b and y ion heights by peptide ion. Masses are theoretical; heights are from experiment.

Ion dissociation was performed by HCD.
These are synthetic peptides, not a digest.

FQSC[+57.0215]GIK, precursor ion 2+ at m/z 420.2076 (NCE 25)
(147.113 7%) [y1]  (260.197 1%) [y2]  (276.134 24%) [b2]  (317.218 4%) [y3]  (346.673 4%) [y6²⁺]  (363.166 2%) [b3]  (477.249 5%) [y4]  (564.281 100%) [y5]
(692.340 27%) [y6]

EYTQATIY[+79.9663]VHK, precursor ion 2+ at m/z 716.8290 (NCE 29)
(147.113 15%) [y1]  (284.172 13%) [y2]  (293.113 26%) [b2]  (383.240 10%) [y3]  (394.161 4%) [b3]  (520.252 6%) [y8²⁺]  (570.776 30%) [y9²⁺]  (593.257 10%) [b5]
(626.270 48%) [y4]  (694.304 5%) [b6]  (739.354 40%) [y5]  (840.402 99%) [y6]  (911.439 100%) [y7]  (1039.497 5%) [y8]  (1140.545 27%) [y9]

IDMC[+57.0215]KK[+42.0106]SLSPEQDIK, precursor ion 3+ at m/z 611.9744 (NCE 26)
(147.113 7%) [y1]  (229.118 27%) [b2]  (260.197 25%) [y2]  (360.159 2%) [b3]  (365.193 36%) [y6²⁺]  (375.224 4%) [y3]  (408.709 15%) [y7²⁺]  (409.699 3%) [b6²⁺]
(453.215 13%) [b7²⁺]  (503.282 7%) [y4]  (509.757 7%) [b8²⁺]  (520.189 4%) [b4]  (553.273 16%) [b9²⁺]  (632.325 7%) [y5]  (648.284 2%) [b5]  (657.867 8%) [y11²⁺]
(729.378 100%) [y6]  (737.882 21%) [y12²⁺]  (787.863 4%) [b13²⁺]  (803.402 60%) [y13²⁺]  (816.410 61%) [y7]  (818.390 4%) [b6]  (860.916 80%) [y14²⁺]  (905.422 18%) [b7]
(929.494 9%) [y8]  (1016.526 10%) [y9]  (1018.506 7%) [b8]  (1105.538 9%) [b9]  (1186.631 5%) [y10]

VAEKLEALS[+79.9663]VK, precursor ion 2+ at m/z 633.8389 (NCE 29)
(147.113 76%) [y1]  (171.113 100%) [b2]  (246.181 36%) [y2]  (300.155 44%) [b3]  (413.180 16%) [y3]  (428.250 22%) [b4]  (484.265 19%) [y8²⁺]  (541.334 57%) [b5]
(548.786 24%) [y9²⁺]  (584.305 59%) [y10²⁺]  (597.301 23%) [y5]  (670.377 44%) [b6]  (726.343 25%) [y6]  (839.427 58%) [y7]  (854.498 30%) [b8]  (967.522 16%) [y8]
(1096.565 19%) [y9]

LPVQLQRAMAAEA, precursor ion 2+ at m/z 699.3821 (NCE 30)
(211.144 57%) [b2]  (219.098 18%) [y2]  (290.135 20%) [y3]  (310.213 23%) [b3]  (361.172 8%) [y4]  (438.271 32%) [b4]  (453.780 18%) [b8²⁺]  (519.300 22%) [b9²⁺]
(554.818 63%) [b10²⁺]  (590.337 46%) [b11²⁺]  (642.840 42%) [y12²⁺]  (654.858 54%) [b12²⁺]  (719.350 23%) [y7]  (835.515 11%) [b7]  (847.409 43%) [y8]  (906.552 10%) [b8]
(960.493 100%) [y9]  (1037.592 17%) [b9]  (1088.552 71%) [y10]  (1108.630 26%) [b10]  (1179.667 31%) [b11]  (1187.620 69%) [y11]  (1284.673 21%) [y12]

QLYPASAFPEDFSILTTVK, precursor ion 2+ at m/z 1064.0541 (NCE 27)
(147.113 3%) [y1]  (242.150 53%) [b2]  (246.181 2%) [y2]  (347.229 5%) [y3]  (405.213 72%) [b3]  (448.277 8%) [y4]  (502.266 2%) [b4]  (561.361 7%) [y5]
(573.303 4%) [b5]  (660.335 5%) [b6]  (674.445 1%) [y6]  (698.872 2%) [y12²⁺]  (731.372 8%) [b7]  (761.477 4%) [y7]  (861.951 54%) [y16²⁺]  (878.441 11%) [b8]
(908.545 9%) [y8]  (943.483 41%) [y17²⁺]  (1023.572 3%) [y9]  (1152.615 3%) [y10]  (1249.667 100%) [y11]  (1396.736 36%) [y12]  (1467.773 14%) [y13]  (1554.805 16%) [y14]
(1625.842 4%) [y15]  (1722.895 60%) [y16]  (1885.958 4%) [y17]

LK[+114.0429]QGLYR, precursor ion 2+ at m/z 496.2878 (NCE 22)
(175.119 13%) [y1]  (338.182 11%) [y2]  (356.229 39%) [b2]  (439.746 37%) [y6²⁺]  (484.288 16%) [b3]  (508.288 29%) [y4]  (636.346 100%) [y5]  (654.393 5%) [b5]
(817.457 5%) [b6]  (878.484 10%) [y6]

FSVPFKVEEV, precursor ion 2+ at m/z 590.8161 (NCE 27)
(118.086 5%) [y1]  (235.108 21%) [b2]  (247.129 2%) [y2]  (334.176 2%) [b3]  (403.234 1%) [b7²⁺]  (424.232 37%) [y7²⁺]  (473.766 9%) [y8²⁺]  (532.277 1%) [b9²⁺]
(603.335 5%) [y5]  (750.403 5%) [y6]  (805.461 2%) [b7]  (847.456 100%) [y7]  (934.503 6%) [b8]  (946.524 8%) [y8]  (1033.556 4%) [y9]  (1063.546 5%) [b9]

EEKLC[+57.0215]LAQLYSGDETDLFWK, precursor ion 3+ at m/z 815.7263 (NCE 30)
(147.113 44%) [y1]  (259.092 13%) [b2]  (333.192 47%) [y2]  (387.197 18%) [b6²⁺]  (480.261 50%) [y3]  (486.745 19%) [b8²⁺]  (500.271 15%) [b4]  (543.287 15%) [b9²⁺]
(593.345 21%) [y4]  (696.845 15%) [b12²⁺]  (708.372 27%) [y5]  (773.386 29%) [b6]  (809.419 39%) [y6]  (844.423 34%) [b7]  (938.462 29%) [y7]  (972.482 76%) [b8]
(1053.489 23%) [y8]  (1085.566 32%) [b9]  (1110.510 77%) [y9]  (1197.542 100%) [y10]  (1360.606 44%) [y11]

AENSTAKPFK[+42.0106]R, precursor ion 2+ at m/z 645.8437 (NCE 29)
(175.119 8%) [y1]  (201.087 18%) [b2]  (315.130 11%) [b3]  (345.224 2%) [y2]  (359.224 2%) [y5²⁺]  (402.162 4%) [b4]  (445.266 6%) [y7²⁺]  (488.782 13%) [y8²⁺]
(492.293 3%) [y3]  (503.210 3%) [b5]  (545.804 52%) [y9²⁺]  (574.247 4%) [b6]  (589.346 100%) [y4]  (610.325 13%) [y10²⁺]  (702.342 1%) [b7]  (717.441 31%) [y5]
(788.478 34%) [y6]  (889.525 21%) [y7]  (976.557 12%) [y8]  (1090.600 11%) [y9]  (1116.568 2%) [b10]

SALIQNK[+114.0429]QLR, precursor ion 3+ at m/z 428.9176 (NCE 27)
(159.076 71%) [b2]  (175.119 41%) [y1]  (272.160 37%) [b3]  (288.203 28%) [y2]  (329.703 7%) [y4²⁺]  (386.725 9%) [y5²⁺]  (416.262 51%) [y3]  (450.754 28%) [y6²⁺]
(499.275 6%) [b8²⁺]  (507.296 76%) [y7²⁺]  (563.838 46%) [y8²⁺]  (599.357 12%) [y9²⁺]  (658.399 34%) [y4]  (772.442 85%) [y5]  (900.501 100%) [y6]  (1013.585 11%) [y7]

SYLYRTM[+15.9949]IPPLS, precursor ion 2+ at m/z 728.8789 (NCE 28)
(251.103 10%) [b2]  (316.187 9%) [y3]  (364.187 3%) [b3]  (413.239 100%) [y4]  (466.221 3%) [b7²⁺]  (522.763 6%) [b8²⁺]  (526.324 2%) [y5]  (571.289 21%) [b9²⁺]
(619.816 20%) [b10²⁺]  (676.358 8%) [b11²⁺]  (683.351 3%) [b5]  (784.399 1%) [b6]  (930.508 3%) [y8]  (931.434 7%) [b7]  (1044.518 69%) [b8]  (1093.571 6%) [y9]
(1141.571 1%) [b9]  (1206.655 4%) [y10]

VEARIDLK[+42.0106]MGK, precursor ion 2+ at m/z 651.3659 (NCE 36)
(147.113 80%) [y1]  (204.134 100%) [y2]  (229.118 15%) [b2]  (300.155 3%) [b3]  (335.175 63%) [y3]  (399.229 3%) [b7²⁺]  (456.257 27%) [b4]  (484.282 3%) [b8²⁺]
(505.280 18%) [y4]  (537.310 52%) [y9²⁺]  (569.341 7%) [b5]  (618.364 17%) [y5]  (684.367 96%) [b6]  (733.391 5%) [y6]  (797.452 48%) [b7]  (846.475 8%) [y7]
(967.557 98%) [b8]  (1073.614 9%) [y9]  (1098.598 35%) [b9]  (1155.619 24%) [b10]  (1202.656 3%) [y10]

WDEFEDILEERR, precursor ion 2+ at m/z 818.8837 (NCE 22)
(175.119 9%) [y1]  (302.114 2%) [b2]  (331.220 27%) [y2]  (408.240 14%) [y6²⁺]  (431.156 3%) [b3]  (460.263 12%) [y3]  (465.754 6%) [y7²⁺]  (578.225 1%) [b4]
(603.809 14%) [y9²⁺]  (668.331 100%) [y10²⁺]  (707.267 3%) [b5]  (725.844 3%) [y11²⁺]  (815.473 40%) [y6]  (822.294 28%) [b6]  (930.500 4%) [y7]  (935.378 4%) [b7]
(1177.505 4%) [b9]  (1462.649 5%) [b11]